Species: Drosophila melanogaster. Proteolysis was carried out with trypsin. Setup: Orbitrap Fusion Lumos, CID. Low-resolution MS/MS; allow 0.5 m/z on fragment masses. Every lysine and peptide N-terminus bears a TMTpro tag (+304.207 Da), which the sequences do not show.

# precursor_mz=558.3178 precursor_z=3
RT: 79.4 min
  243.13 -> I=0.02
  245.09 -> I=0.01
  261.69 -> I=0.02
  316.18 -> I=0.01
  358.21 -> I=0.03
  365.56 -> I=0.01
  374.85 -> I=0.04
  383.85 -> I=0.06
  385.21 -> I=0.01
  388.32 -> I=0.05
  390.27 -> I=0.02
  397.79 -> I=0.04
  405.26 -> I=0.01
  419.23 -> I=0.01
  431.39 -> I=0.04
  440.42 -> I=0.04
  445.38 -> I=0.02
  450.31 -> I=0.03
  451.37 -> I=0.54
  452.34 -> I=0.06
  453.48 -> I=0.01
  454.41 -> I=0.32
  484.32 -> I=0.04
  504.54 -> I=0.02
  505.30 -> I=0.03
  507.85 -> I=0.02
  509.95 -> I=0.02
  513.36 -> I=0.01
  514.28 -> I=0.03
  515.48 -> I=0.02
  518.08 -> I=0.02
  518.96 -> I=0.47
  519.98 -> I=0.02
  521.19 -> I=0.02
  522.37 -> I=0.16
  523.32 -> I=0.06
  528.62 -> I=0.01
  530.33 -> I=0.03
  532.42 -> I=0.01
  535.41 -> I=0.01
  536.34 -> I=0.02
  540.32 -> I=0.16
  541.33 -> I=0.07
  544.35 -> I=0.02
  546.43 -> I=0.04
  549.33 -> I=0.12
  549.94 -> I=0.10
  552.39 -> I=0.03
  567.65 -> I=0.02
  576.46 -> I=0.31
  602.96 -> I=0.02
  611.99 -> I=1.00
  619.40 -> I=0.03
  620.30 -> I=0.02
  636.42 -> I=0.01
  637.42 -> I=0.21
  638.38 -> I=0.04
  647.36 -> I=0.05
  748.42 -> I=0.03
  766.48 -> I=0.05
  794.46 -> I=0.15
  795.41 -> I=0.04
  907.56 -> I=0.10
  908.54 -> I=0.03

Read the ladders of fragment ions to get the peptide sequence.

The precursor has m/z 558.3178 and charge 3+, which gives a neutral mass of 1671.932 Da.

y series from the C-terminal end, starting value H2O + H+ (19.018):
y1 451.37: +432.35 = K(+304.21)
y2 522.37: +71.00 = A
y3 637.42: +115.05 = D
y4 766.48: +129.06 = E
From: last y ion; to: whole peptide (MH+); difference: 906.46 = an unassigned stretch

Reading the b ions from the N-terminus, with a proton (1.007) as the start:
b ion 647.36: +646.35 = a gap that may be R + W, after taking off the terminal +304.21 (this step gives no order)
b ion 794.46: +147.10 = F
b ion 907.56: +113.10 = L/I

Putting the steps together: {646.35}FLEDAK. This is not a full sequence. Each L may be isoleucine.

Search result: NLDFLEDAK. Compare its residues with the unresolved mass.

[TMTpro]-NLD accounts for the 646.35 gap (calc. 646.361).
The peptide's calculated mass is 1671.933 Da.

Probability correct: 99%
Identified fragments: {"y(1)+": 451.37, "y(2)+": 522.37, "y(3)+": 637.42, "y(4)+": 766.48, "y(4)++": 383.85, "y(5)++": 440.42, "b(3)+": 647.36, "b(4)+": 794.46, "b(4)++": 397.79, "b(5)+": 907.56, "b(5)++": 454.41, "b(6)++": 518.96, "b(7)++": 576.46, "b(8)++": 611.99, "y(4)-H2O+": 748.42, "y(1)+ iso1": 452.34, "y(2)+ iso1": 523.32, "y(3)+ iso1": 638.38, "b(4)+ iso1": 795.41, "b(5)+ iso1": 908.54}